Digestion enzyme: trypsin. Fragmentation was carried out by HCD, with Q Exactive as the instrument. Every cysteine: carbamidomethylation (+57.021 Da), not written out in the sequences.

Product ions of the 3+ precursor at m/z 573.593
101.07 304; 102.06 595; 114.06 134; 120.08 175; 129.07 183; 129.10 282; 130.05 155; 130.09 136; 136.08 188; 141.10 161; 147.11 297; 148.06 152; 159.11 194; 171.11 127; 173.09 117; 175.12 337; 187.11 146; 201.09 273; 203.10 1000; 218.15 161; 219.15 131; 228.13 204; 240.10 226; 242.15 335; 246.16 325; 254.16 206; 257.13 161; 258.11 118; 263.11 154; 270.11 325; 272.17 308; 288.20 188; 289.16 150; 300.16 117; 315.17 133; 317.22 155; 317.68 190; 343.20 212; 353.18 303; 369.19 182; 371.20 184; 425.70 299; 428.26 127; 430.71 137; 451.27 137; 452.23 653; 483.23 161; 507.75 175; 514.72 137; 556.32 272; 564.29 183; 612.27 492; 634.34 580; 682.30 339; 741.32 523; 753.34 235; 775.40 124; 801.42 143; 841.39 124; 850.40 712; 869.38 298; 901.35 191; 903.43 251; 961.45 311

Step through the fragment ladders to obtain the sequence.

A precursor at m/z 573.593 with charge 3+ means a neutral mass of 1717.757 Da.

From a start of water plus a proton (19.018), the y ions read from the C-terminal end:
y1 147.11: +128.09 = K
y2 218.15: +71.04 = A
y 682.30: +464.15 = an open gap
y 753.34: +71.04 = A
y 850.40: +97.06 = P
The last y ion falls 868.36 short of MH+, which corresponds to an open gap

b ions: N-terminus first, starting mass one proton (1.007):
b2 254.16: +253.15 = possibly P + R
b3 369.19: +115.03 = D
b4 483.23: +114.04 = N
b5 612.27: +129.04 = E
b6 741.32: +129.05 = E
b7 869.38: +128.06 = Q

Result: <253.15>DNEEQPA<464.15>AK, incomplete where a mass is shown.

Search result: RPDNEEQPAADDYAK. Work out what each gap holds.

- RP: calculated 253.154, observed 253.15
- ADDY: calculated 464.154, observed 464.15
The whole peptide comes to 1717.754 Da, against 1717.757 measured.

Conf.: 99%
Explained peaks: 101.07: imm Q; 102.06: imm E; 129.10: y1-18; 130.09: y1-17; 136.08: imm Y; 147.11: y1; 218.15: y2; 254.16: b2; 258.11: AAD internal; 369.19: b3; 425.70: y8(2+); 483.23: b4; 612.27: b5; 682.30: y6; 741.32: b6; 753.34: y7; 841.39: a7; 850.40: y8; 869.38: b7